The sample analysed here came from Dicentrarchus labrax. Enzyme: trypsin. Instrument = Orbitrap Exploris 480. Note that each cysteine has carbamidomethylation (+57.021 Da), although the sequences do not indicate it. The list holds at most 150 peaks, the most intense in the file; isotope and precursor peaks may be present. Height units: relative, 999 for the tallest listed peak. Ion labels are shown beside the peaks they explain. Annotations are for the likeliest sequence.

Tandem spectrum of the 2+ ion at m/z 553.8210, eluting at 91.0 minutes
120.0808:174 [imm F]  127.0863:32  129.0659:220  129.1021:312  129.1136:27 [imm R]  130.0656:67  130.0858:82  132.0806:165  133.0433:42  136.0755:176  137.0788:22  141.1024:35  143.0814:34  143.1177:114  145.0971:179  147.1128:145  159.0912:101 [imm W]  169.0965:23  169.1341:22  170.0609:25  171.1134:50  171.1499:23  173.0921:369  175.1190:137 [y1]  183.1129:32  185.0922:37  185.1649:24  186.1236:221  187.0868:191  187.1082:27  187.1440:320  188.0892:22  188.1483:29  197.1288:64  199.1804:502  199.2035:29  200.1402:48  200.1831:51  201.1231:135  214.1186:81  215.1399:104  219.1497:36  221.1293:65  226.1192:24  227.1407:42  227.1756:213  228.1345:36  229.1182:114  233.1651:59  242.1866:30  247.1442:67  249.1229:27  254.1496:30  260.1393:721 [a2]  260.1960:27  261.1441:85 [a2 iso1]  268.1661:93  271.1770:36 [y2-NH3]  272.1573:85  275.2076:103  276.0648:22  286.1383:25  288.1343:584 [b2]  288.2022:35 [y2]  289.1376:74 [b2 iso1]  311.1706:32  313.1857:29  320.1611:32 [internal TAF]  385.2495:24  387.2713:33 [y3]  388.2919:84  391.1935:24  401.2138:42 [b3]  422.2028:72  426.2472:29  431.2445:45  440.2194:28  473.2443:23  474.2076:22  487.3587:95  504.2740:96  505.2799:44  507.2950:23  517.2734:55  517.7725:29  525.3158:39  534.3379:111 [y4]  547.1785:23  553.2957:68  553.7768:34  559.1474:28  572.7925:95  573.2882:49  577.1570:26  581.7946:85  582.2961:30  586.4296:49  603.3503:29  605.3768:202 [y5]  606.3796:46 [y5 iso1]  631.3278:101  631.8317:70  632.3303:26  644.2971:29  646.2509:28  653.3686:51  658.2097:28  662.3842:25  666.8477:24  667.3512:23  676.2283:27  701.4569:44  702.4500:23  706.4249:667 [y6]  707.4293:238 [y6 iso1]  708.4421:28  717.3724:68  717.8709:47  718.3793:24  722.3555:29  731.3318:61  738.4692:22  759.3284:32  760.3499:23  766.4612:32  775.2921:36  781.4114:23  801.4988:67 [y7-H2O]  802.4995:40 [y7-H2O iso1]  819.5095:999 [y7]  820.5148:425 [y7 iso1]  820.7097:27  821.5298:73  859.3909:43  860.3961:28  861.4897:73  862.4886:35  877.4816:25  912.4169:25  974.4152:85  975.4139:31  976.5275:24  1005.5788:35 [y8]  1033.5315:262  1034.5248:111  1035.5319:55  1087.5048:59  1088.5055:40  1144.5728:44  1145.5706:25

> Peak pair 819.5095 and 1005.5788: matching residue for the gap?
Observed 186.0693, residue mass 186.0793, matched to tryptophan (W).

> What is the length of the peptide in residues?
Residue count: 9.

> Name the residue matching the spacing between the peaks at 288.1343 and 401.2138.
Observed 113.0795, residue mass 113.0841, matched to leucine or isoleucine (L/I).

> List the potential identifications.
TWLTAFVLR
How sure: very strong, 99%